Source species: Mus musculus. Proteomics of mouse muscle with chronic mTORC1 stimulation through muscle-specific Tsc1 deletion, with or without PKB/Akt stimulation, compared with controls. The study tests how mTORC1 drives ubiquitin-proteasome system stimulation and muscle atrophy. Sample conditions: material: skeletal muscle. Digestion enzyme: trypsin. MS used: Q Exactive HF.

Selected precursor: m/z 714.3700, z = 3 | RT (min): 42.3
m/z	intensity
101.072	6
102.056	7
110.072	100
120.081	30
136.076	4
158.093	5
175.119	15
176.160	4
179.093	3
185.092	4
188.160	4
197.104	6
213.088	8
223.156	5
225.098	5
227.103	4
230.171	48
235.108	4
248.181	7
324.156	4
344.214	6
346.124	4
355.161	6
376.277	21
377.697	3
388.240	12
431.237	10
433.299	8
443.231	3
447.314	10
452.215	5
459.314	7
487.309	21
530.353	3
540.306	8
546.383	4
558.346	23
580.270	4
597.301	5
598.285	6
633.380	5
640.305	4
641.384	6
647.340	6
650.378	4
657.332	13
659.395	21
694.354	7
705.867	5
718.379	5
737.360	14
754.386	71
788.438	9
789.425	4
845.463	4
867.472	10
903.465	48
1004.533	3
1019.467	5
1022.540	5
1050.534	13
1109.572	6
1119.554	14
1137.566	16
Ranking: {"[TMT6plex]-GTVATEDFSHLPPEQQR": "almost certain"}
Chemical formula: C90[13C]4H146N25[15N]O31
Precursor mass error: +6.1 ppm
Share of listed intensity explained: 80%
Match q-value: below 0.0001
Taxon: Mus musculus
Interpreted peaks: {"101.072": "immonium Q", "102.056": "immonium E", "110.072": "immonium H", "120.081": "immonium F", "158.093": "y1-NH3", "175.119": "y1", "197.104": "int(SH-CO)", "225.098": "int(SH)", "227.103": "int(PE)", "230.171": "tag ion", "235.108": "int(FS)", "324.156": "int(PPE)", "346.124": "int(TED)", "355.161": "int(PEQ)", "377.697": "y6 2+", "388.240": "b2", "431.237": "y3", "452.215": "int(PPEQ)", "459.314": "a3", "487.309": "b3", "530.353": "a4", "558.346": "b4", "580.270": "int(PPEQQ)", "640.305": "y5-NH3", "641.384": "b5-H2O", "657.332": "y5", "659.395": "b5", "694.354": "b11 2+", "737.360": "y6-NH3", "754.386": "y6", "788.438": "b6", "867.472": "y7", "903.465": "b7", "1004.533": "y8", "1022.540": "a8", "1050.534": "b8", "1109.572": "a9", "1119.554": "b9-H2O", "1137.566": "b9"}